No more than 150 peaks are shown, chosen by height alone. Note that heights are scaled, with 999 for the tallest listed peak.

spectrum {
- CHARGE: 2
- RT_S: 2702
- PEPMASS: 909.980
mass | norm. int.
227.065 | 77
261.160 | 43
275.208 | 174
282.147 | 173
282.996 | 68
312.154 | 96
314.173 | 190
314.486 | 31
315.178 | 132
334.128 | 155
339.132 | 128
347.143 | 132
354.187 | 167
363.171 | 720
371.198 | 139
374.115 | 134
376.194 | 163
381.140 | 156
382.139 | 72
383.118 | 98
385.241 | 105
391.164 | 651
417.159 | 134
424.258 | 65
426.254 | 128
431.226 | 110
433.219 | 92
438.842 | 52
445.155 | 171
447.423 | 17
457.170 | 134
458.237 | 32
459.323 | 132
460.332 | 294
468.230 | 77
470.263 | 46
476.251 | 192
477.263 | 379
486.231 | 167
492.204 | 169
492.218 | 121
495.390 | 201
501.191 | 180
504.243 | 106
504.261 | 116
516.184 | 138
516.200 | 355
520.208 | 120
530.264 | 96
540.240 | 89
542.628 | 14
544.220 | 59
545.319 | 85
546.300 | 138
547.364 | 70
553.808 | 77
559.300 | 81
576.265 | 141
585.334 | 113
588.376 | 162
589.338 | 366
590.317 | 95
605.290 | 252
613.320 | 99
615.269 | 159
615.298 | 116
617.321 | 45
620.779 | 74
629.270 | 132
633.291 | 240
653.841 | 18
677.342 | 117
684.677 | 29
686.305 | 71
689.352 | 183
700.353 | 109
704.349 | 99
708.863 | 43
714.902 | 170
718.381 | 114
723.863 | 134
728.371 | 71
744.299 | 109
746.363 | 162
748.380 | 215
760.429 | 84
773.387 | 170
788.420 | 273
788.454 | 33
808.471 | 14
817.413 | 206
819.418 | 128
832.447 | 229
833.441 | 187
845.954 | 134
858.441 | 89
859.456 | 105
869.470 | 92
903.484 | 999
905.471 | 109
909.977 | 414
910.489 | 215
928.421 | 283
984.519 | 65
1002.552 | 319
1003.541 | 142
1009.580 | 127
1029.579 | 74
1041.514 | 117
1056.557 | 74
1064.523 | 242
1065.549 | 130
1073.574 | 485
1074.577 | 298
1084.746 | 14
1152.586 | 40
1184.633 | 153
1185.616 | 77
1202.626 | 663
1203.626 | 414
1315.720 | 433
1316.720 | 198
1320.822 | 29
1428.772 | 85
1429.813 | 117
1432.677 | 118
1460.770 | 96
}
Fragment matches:
275.208 → y2
314.173 → IEA internal
391.164 → b4
445.155 → AEDE internal
459.323 → y4
476.251 → a5
486.231 → b5-H2O
504.243 → b5
588.376 → y5
589.338 → a6
617.321 → b6
714.902 → y13^2
718.381 → a7
728.371 → b7-H2O
746.363 → b7
788.420 → y14^2
817.413 → b8
832.447 → y7
845.954 → y15^2
903.484 → y8
909.977 → precursor^2
984.519 → y9-H2O
1002.552 → y9
1056.557 → y10-NH3
1073.574 → y10
1074.577 → y10 M+1
1184.633 → y11-H2O
1185.616 → y11-NH3
1202.626 → y11
1203.626 → y11 M+1
1315.720 → y12
1316.720 → y12 M+1
1428.772 → y13
Candidates: {"GADFIIEAVAEDEALKK": "99%"}
Formula: C81H131N19O28; Calculated monoisotopic mass: 1817.9411 Da; Explained intensity: 42%; Protein match: 3-hydroxybutyryl-CoA dehydrogenase (CHLRE_12g534350v5, A0A2K3D509); Protein positions: 83-99; Species: Chlamydomonas reinhardtii; Measured neutral mass: 1817.945 Da

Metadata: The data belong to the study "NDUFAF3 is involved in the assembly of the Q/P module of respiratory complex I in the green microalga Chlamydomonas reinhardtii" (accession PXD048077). The origin of the sample is Chlamydomonas reinhardtii. The study asks how mitochondrial complex I, including the ferredoxin bridge and carbonic anhydrase domain, is assembled in Chlamydomonas reinhardtii, focusing on the assembly factor NDUFAF3. Mitochondria from a strain with C-terminally 3xFLAG-tagged NDUFAF3 were used for anti-FLAG immunoprecipitations, compared with wild-type mitochondria. Protein G immunoprecipitations with or without TYKY antibodies were also run, and interacting proteins were identified by mass spectrometry. Experimental condition: material: purified mitochondria; extract: immunoprecipitation eluate. Digestion enzyme: trypsin. The instrument in this experiment was Q Exactive.